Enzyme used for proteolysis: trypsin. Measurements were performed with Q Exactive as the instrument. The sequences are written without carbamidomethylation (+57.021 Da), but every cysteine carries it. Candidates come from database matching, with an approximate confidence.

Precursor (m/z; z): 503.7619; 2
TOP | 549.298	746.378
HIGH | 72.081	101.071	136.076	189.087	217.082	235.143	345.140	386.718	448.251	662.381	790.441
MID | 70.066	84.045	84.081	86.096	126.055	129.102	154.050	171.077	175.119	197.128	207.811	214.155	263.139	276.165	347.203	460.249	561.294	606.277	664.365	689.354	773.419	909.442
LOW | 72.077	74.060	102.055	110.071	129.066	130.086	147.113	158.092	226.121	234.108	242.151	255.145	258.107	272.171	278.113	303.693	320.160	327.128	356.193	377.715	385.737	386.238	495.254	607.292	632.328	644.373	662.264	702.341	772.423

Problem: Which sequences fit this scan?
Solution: SEQLTTATR (almost certain)

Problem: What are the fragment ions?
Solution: 175.12 is y1; 276.17 is y2; 347.20 is y3; 448.25 is y4; 549.30 is y5; 662.38 is y6; 790.44 is y7; 460.25 is y8(2+); 217.08 is b2; 345.14 is b3; 158.09 is y1-NH3; 644.37 is y6-H2O; 773.42 is y7-NH3; 386.72 is y7-H2O(2+); 327.13 is b3-H2O; 189.09 is a2; 214.16 is int QL-CO; 242.15 is int QL; 258.11 is int EQ; 74.06 is T immonium; 84.05 is E-H2O immonium; 86.10 is L/I immonium; 101.07 is Q immonium; 102.06 is E immonium
Probable second peptide in the scan: VYGGATSTPR (2+), giving 263.14 is b2; 272.17 is y2; 320.16 is b3; 689.35 is y7; 746.38 is y8; 909.44 is y9